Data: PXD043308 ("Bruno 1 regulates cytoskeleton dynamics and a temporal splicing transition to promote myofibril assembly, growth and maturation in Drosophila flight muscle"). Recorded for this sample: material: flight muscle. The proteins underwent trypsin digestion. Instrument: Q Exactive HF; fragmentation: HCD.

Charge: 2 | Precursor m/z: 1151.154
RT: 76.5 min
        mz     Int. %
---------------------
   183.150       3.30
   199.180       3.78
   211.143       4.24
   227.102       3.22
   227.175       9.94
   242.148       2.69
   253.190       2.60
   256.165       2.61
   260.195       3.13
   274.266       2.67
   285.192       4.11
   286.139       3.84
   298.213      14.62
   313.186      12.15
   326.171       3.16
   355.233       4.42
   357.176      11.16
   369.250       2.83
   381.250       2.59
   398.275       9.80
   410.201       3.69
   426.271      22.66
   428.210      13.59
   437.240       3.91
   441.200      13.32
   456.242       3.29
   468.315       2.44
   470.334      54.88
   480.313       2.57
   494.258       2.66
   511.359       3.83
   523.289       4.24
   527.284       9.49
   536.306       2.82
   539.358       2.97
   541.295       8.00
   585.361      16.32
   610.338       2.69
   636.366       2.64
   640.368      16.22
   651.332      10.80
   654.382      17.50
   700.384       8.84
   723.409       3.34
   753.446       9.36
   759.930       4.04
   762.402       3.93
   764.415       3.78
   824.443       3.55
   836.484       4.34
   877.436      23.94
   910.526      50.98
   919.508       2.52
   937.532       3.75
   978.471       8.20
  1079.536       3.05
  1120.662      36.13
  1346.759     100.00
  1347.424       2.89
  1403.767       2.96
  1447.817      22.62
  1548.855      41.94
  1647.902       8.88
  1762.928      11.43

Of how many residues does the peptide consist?
22 residues in total.

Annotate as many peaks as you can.
183.150 [int(PL-28)] | 199.180 [a2] | 211.143 [int(PL)] | 227.102 [int(PE)] | 227.175 [b2] | 242.148 [int(AGL)] | 256.165 [int(LAA)] | 260.195 [y2] | 286.139 [int(GLD)] | 298.213 [b3] | 313.186 [int(LAAG)] | 326.171 [int(PID)] | 357.176 [int(AGLD)] | 369.250 [b4] | 398.275 [a5] | 426.271 [b5] | 437.240 [int(PEPL)] | 441.200 [int(PIDD)] | 470.334 [y4] | 511.359 [a6] | 536.306 [int(PLPID)] | 539.358 [b6] | 585.361 [y5] | 636.366 [b7-18] | 651.332 [int(PLPIDD)] | 654.382 [b7] | 700.384 [y6] | 753.446 [b8] | 836.484 [b9-18] | 910.526 [y8] | 937.532 [b10-18] | 1120.662 [y10] | 1346.759 [y12] | 1447.817 [y13] | 1548.855 [y14] | 1647.902 [y15] | 1762.928 [y16]

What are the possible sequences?
* ILAAGLDVTTPEPLPIDDPLLK	0.99